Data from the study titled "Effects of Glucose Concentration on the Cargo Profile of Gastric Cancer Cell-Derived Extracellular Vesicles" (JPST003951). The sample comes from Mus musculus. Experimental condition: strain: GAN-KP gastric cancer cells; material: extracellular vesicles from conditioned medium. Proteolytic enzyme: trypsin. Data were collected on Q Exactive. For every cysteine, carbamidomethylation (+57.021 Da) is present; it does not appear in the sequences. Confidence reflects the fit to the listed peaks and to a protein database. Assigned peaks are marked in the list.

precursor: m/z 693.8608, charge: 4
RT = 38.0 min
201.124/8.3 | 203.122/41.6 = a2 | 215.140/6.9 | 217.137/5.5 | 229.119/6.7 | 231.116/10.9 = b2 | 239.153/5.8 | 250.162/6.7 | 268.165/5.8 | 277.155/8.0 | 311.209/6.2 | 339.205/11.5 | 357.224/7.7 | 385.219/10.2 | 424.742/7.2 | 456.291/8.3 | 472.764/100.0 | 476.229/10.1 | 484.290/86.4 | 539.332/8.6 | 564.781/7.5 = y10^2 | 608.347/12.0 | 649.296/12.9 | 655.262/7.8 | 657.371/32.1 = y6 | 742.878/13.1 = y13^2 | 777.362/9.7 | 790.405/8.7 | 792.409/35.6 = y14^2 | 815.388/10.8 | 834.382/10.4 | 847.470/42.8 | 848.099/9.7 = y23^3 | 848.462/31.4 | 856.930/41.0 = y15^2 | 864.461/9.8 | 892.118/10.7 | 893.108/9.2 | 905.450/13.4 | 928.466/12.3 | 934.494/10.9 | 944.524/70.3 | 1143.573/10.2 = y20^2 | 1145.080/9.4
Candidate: VMAGKVEMTLEVLNEREADERPAGK
Estimated confidence: strong
Modified residues: none; Elemental formula: C116H198N34O40S2; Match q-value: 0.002; Organism: Mus musculus; Neutral mass: 2771.414 Da